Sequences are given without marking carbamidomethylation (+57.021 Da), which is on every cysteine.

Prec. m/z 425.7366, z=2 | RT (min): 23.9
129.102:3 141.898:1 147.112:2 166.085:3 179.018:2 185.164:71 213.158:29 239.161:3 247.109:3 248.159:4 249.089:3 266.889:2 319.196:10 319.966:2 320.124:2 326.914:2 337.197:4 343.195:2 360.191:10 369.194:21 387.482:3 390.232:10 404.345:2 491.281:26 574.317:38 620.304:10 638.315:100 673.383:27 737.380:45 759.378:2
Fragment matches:
ion	m/z
y1 +K	147.11
y2 +T	248.16
y3 +A	319.20
y4 +A	390.23
y5 +T	491.28
y6 +M(+15.99)	638.32
y7 +V	737.38
y7++	369.19
b2 +IV	213.16
b3 +M(+15.99)	360.19
y1-H2O	129.10
y6-CH4SO	574.32
y6-H2O	620.30
y7-CH4SO	673.38
y7-CH4SO++	337.20
a2	185.16
int(VM(+15.99))	247.11
int(M(+15.99)T)	249.09
int(M(+15.99)TA)	320.12
Best match: IVM(+15.99)TAATK
Confidence: 99%
Calculated monoisotopic mass: 849.4630 Da
Precursor error: -5.1 ppm
Bond coverage: 7 of 7
Source protein: Aldehyde dehydrogenase family 3 member B2 (ALDH3B2, P48448)
Observed mass: 849.459 Da
Order not fixed by the main ion series: none

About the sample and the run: The sample derives from Homo sapiens. The peptides come from proteins digested with trypsin. Tandem mass spectra were obtained by HCD.